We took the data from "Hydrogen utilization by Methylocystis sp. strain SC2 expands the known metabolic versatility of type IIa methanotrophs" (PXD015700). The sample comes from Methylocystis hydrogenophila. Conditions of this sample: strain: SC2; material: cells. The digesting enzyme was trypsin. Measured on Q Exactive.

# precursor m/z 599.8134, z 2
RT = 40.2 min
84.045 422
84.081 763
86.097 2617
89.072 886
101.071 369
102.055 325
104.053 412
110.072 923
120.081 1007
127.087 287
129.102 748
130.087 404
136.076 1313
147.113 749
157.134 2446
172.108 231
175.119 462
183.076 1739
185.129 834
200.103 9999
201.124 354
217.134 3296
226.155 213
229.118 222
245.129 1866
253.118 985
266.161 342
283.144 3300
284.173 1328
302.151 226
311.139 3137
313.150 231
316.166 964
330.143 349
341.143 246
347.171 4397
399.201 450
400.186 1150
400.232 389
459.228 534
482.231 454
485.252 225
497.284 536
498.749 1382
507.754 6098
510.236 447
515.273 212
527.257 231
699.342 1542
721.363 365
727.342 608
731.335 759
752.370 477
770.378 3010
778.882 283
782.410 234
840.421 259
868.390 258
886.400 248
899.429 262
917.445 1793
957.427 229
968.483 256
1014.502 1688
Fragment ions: 84.045 immonium Q-NH3 | 84.081 immonium K-NH3 | 86.097 immonium L/I | 101.071 immonium Q | 110.072 immonium H | 120.081 immonium F | 129.102 y1-H2O | 130.087 y1-NH3 | 147.113 y1 | 157.134 a2 | 185.129 b2 | 266.161 y2-H2O | 284.173 y2 | 316.166 int PFA | 399.201 y3 | 459.228 y8^2 | 498.749 y9-H2O^2 | 507.754 y9^2 | 510.236 y4-NH3 | 527.257 y4 | 699.342 y6 | 752.370 y7-H2O | 770.378 y7 | 899.429 y8-H2O | 917.445 y8 | 1014.502 y9
Putative IDs:
- ALPFATAQDHK, high, 98%
Elemental formula: C54H83N15O16 | Monoisotopic mass: 1197.6142 Da | Error: -1.6 ppm | Explained intensity: 44% | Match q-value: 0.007 | Neutral mass: 1197.612 Da | Residues the ladder does not order: A1-L2, T6-A7